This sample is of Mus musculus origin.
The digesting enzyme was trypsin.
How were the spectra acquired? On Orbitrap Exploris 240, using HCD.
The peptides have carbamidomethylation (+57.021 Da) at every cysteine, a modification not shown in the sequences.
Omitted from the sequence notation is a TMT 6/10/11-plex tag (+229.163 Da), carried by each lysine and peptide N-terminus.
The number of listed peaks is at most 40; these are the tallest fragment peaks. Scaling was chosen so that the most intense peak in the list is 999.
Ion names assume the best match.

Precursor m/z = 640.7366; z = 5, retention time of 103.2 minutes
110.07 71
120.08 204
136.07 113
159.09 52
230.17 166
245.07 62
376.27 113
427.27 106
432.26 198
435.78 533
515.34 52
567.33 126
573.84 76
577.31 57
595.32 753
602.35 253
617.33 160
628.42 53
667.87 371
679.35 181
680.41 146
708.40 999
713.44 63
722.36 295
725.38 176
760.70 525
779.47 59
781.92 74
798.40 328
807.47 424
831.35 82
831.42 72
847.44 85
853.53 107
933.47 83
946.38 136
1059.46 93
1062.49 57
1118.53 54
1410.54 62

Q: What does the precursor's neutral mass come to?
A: From (m/z − 1.00728) × 5 we get 3198.647 Da.

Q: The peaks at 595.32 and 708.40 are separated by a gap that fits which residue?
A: The observed gap, 113.08, agrees with the residue mass of leucine or isoleucine (L/I), 113.08.

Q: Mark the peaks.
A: 376.27 [y1]; 435.78 [y5²⁺]; 573.84 [y7²⁺]; 602.35 [y8²⁺]; 667.87 [y9²⁺]; 725.38 [y10²⁺]; 781.92 [y11²⁺]; 847.44 [y12²⁺]; 617.33 [y13³⁺]; 679.35 [y15³⁺]; 722.36 [y16³⁺]; 760.70 [y17³⁺]; 798.40 [y18³⁺]; 831.42 [y19³⁺]; 432.26 [b2]; 595.32 [b3]; 708.40 [b4]; 807.47 [b5]; 933.47 [b14²⁺]; 515.34 [y2-NH3]; 628.42 [y3-NH3]; 853.53 [y5-NH3]; 427.27 [y5-NH3²⁺]; 577.31 [b3-H2O]; 567.33 [a3]; 680.41 [a4]; 779.47 [a5]; 245.07 [internal DE]; 120.08 [F immonium]; 136.07 [Y immonium]; 230.17 [cleaved tag]

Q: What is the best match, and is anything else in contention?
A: TTYLVLDEADRMLDMGFEPQIRK, high